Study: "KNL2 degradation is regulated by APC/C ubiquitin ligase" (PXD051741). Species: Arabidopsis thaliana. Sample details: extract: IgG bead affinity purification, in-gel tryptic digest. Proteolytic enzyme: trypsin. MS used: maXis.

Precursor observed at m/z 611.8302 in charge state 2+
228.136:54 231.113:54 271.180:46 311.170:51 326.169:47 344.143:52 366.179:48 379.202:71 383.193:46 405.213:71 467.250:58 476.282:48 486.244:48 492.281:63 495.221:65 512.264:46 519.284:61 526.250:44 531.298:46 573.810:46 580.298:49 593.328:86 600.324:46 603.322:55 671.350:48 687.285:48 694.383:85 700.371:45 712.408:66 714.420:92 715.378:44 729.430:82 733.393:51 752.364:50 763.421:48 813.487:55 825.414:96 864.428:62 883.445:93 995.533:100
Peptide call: INLGMTTLTMK [secure]
Modifications: none | Molecular formula: C52H95N13O16S2 | Calculated mass: 1221.6461 Da | Error: -0.2 ppm | Share of listed intensity explained: 28% | Cleavages seen: 6 of 10 | Stretches of unproven order: I1-N2, L3-G4, T9-K11
Explained peaks:
m/z 995.53: y9
m/z 825.41: y7
m/z 593.33: y5
m/z 694.38: y6
m/z 379.20: y3
m/z 492.28: y4
m/z 864.43: y8-H2O
m/z 603.32: p-NH3++
m/z 228.14: b2